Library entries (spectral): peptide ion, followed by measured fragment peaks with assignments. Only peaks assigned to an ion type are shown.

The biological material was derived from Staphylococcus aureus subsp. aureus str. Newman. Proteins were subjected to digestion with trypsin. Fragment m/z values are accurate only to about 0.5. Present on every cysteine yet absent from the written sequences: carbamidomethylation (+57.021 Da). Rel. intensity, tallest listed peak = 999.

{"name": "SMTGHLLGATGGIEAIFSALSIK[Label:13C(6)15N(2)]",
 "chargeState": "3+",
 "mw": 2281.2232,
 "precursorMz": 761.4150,
 "x": [355.3, 468.5, 539.6, 598.9, 626.5, 663.5, 698.9, 740.6, 743.4, 773.6, 872.6, 886.7, 899.0, 908.0, 957.7, 964.5, 1008.1, 1055.6, 1083.5, 1086.7],
 "h": [273, 256, 270, 247, 447, 493, 775, 182, 275, 956, 393, 634, 420, 354, 515, 999, 359, 212, 252, 457],
 "ann": ["y3", "y4", "y5", "b13 2+", "y6", "b14 2+", "b15 2+", "b7", "y15 2+", "y7", "b18 2+", "y8", "b19-H2O 2+", "b19 2+", "y9", "b20 2+", "b21 2+", "b22-H2O 2+ or a12", "b12", "y10"]}
ID confidence: near certain, 99%

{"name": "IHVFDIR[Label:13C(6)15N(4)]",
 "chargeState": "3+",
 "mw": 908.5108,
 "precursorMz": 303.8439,
 "x": [120.0, 149.6, 185.1, 207.1, 249.5, 251.1, 280.5, 298.0, 350.2, 389.8, 395.3, 398.7, 413.3, 497.3, 612.4],
 "h": [81, 36, 190, 124, 243, 122, 101, 999, 200, 65, 46, 172, 695, 195, 150],
 "ann": ["imm(F)", "y2 2+", "y1", "y3 2+", "b4 2+", "b2", "y4 2+", "precursor-H2O 3+", "b3", "y6-H2O 2+", "y3-H2O", "y6 2+", "y3", "b4", "b5"]}
ID confidence: near certain, 99%